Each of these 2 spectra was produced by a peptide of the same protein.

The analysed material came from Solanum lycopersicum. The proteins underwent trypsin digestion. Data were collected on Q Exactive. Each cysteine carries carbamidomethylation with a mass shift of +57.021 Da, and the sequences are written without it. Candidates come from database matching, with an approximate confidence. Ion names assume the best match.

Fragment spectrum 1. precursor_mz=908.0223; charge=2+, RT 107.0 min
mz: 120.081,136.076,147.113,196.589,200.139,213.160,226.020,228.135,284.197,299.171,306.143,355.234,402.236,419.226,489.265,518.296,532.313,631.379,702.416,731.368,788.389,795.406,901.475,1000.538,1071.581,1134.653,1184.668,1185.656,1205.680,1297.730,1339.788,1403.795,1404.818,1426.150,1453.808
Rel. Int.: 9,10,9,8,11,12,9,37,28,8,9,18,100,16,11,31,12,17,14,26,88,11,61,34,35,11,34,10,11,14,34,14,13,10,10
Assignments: 136.076 imm. Y, 147.113 y1, 200.139 y2-H2O, 213.160 b2, 228.135 int(LGG), 284.197 b3, 306.143 int(AAY), 355.234 b4, 402.236 y4, 419.226 int(IAAY), 489.265 y5, 518.296 b5, 631.379 b6, 731.368 y8, 788.389 y9, 901.475 y10, 1000.538 y11, 1071.581 y12, 1184.668 y13
Sequences that fit:
- VIAAYLLAVLGGNASPSAK	0.99

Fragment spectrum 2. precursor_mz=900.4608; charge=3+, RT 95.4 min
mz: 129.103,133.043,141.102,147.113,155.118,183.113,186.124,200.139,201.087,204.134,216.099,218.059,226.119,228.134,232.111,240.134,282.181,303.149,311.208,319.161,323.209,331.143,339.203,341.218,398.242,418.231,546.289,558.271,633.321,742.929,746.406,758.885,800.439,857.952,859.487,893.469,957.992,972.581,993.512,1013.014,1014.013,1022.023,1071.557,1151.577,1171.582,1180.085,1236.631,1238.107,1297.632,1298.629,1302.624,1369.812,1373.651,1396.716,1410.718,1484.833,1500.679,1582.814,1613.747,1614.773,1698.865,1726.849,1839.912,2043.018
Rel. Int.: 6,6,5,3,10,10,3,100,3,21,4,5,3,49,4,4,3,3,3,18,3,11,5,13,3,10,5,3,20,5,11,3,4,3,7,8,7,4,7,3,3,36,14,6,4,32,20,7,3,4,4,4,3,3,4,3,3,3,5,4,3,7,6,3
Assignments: 129.103 y1-H2O, 133.043 imm. C(cam), 147.113 y1, 186.124 y2-H2O, 200.139 a2, 201.087 int(AE), 204.134 y2, 216.099 int(SQ), 218.059 int(GC), 228.134 b2, 319.161 y3, 323.209 b3-H2O, 331.143 int(LGC), 341.218 b3, 398.242 b4, 418.231 y4, 546.289 y5, 558.271 b5, 633.321 y6, 742.929 y13++, 746.406 y7, 800.439 y14++, 857.952 y15++, 859.487 y8, 893.469 y16++, 957.992 y17++, 972.581 y9, 993.512 y18++, 1013.014 y19-H2O++, 1022.023 y19++, 1071.557 y20++, 1151.577 y21++, 1180.085 y22++, 1236.631 y23++, 1369.812 y12, 1484.833 y13, 2043.018 y19
Sequences that fit:
- NILGCVGAEADDDRIQLLLSQVDGK	0.99

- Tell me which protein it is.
  Poly [ADP-ribose] polymerase (A0A3Q7E9G4).

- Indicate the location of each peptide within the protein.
  VIAAYLLAVLGGNASPSAK (885-903), NILGCVGAEADDDRIQLLLSQVDGK (907-931).

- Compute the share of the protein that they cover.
  Coverage 4% (44/1174 residues).